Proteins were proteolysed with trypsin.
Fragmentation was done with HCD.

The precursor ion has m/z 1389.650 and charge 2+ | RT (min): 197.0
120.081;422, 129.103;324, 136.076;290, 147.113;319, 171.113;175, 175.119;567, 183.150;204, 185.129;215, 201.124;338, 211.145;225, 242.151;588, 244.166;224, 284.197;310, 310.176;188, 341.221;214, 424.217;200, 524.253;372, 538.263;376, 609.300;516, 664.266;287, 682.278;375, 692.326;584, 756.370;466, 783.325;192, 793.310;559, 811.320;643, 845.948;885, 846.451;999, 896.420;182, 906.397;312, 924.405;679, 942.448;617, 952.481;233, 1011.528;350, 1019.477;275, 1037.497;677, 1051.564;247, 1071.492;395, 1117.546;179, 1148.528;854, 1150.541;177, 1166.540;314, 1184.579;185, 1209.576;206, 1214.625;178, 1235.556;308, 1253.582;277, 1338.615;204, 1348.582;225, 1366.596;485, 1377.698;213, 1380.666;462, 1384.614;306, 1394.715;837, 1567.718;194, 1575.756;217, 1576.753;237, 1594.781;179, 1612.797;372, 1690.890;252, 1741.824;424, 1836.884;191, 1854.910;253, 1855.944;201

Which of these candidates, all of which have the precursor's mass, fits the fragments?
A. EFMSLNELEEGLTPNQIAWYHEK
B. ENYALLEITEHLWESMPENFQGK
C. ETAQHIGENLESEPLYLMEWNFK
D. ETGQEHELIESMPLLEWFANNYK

D; ETGQEHELIESMPLLEWFANNYK. Matches among the b and y ions: 1 for A, 4 for B, 1 for C and 22 for D.

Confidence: high
Explained peaks: 120.081 [imm(F)], 129.103 [y1-18], 136.076 [imm(Y)], 147.113 [y1], 183.150 [internal PL-28], 211.145 [internal PL], 310.176 [y2], 424.217 [y3], 538.263 [y4], 609.300 [y5], 664.266 [b6-18], 682.278 [b6], 756.370 [y6], 783.325 [a7], 793.310 [b7-18], 811.320 [b7], 906.397 [b8-18], 924.405 [b8], 942.448 [y7], 1019.477 [b9-18], 1037.497 [b9], 1071.492 [y8], 1117.546 [y18^2], 1148.528 [b10-18], 1166.540 [b10], 1184.579 [y9], 1235.556 [b11-18], 1253.582 [b11], 1366.596 [b12-18], 1377.698 [y11-17], 1380.666 [p-18^2], 1384.614 [b12], 1394.715 [y11], 1576.753 [b14-18], 1594.781 [y13-18], 1612.797 [y13], 1741.824 [y14], 1836.884 [b16], 1854.910 [y15]